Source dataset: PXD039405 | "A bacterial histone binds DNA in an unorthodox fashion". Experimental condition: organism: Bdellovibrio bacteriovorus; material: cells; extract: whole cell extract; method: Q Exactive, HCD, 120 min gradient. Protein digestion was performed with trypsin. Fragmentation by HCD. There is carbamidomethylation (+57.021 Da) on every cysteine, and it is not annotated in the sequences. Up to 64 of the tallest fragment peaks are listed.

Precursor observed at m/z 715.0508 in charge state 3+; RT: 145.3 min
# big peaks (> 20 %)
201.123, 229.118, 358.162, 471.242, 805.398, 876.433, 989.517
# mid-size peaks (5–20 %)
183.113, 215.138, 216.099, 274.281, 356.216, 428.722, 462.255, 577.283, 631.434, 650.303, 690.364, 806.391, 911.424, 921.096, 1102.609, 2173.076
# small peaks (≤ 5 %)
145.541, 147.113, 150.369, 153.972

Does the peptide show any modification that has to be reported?
No.

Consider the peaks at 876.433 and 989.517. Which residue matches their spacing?
It works out to 113.084, which fits leucine or isoleucine (L/I) (residue mass 113.084).

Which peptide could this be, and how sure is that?
  DIEIINTELLLADLDSVEK (99%)

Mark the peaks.
147.113: y1 | 201.123: a2 | 216.099: int(NT) | 229.118: b2 | 356.216: int(IEI) | 358.162: b3 | 462.255: y4 | 471.242: b4 | 577.283: y5 | 690.364: y6 | 805.398: y7 | 876.433: y8 | 911.424: b8-NH3 | 989.517: y9 | 1102.609: y10